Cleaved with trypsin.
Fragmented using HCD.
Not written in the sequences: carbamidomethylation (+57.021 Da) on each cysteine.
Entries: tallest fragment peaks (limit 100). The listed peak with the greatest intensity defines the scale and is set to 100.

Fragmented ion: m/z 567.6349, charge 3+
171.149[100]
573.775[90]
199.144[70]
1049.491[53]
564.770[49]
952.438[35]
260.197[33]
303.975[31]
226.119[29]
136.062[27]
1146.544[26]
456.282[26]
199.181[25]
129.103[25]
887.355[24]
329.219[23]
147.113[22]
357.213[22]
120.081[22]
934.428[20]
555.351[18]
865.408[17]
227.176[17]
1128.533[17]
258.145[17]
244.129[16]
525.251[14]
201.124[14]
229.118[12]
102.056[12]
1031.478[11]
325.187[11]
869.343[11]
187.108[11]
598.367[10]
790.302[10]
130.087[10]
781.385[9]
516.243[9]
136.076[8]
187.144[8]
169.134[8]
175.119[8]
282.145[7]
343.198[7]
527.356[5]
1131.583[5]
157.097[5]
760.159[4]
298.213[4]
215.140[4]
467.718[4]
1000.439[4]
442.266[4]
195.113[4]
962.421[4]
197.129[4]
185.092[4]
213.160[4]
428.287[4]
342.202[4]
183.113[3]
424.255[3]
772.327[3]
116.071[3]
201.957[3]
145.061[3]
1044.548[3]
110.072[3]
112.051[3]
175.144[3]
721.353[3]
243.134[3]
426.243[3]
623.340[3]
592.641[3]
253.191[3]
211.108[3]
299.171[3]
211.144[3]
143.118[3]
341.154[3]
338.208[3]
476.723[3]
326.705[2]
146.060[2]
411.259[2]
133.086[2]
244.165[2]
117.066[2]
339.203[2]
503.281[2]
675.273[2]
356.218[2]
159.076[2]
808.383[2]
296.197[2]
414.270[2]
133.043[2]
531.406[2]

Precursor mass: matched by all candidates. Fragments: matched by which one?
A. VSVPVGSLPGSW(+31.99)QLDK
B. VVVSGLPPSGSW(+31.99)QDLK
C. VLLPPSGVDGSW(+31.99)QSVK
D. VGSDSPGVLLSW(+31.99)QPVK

B, which is VVVSGLPPSGSW(+31.99)QDLK.

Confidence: very likely
Matched peaks: y1 at 147.113; y2 at 260.197; y4 at 503.281; y5 at 721.353; y6 at 808.383; y7 at 865.408; y8 at 952.438; y8 2+ at 476.723; y9 at 1049.491; y9 2+ at 525.251; y10 at 1146.544; y10 2+ at 573.775; b2 at 199.144; b3 at 298.213; b5 at 442.266; b6 at 555.351; y1-H2O at 129.103; y1-NH3 at 130.087; y3-H2O at 357.213; y8-H2O at 934.428; y8-H2O 2+ at 467.718; y9-H2O at 1031.478; y9-H2O 2+ at 516.243; y10-H2O at 1128.533; y10-H2O 2+ at 564.770; b5-H2O at 424.255; a2 at 171.149; a5 at 414.270; a6 at 527.356; SG-CO internal at 117.066; SG internal at 145.061; PS-CO internal at 157.097; PS internal at 185.092; VS internal at 187.108; PP internal at 195.113; DL-CO internal at 201.124; LP internal at 211.144; VSG-H2O internal at 226.119; DL internal at 229.118; VSG internal at 244.129; SGL internal at 258.145; PPS internal at 282.145; VVSG internal at 343.198; PSGSW(+31.99)Q internal at 675.273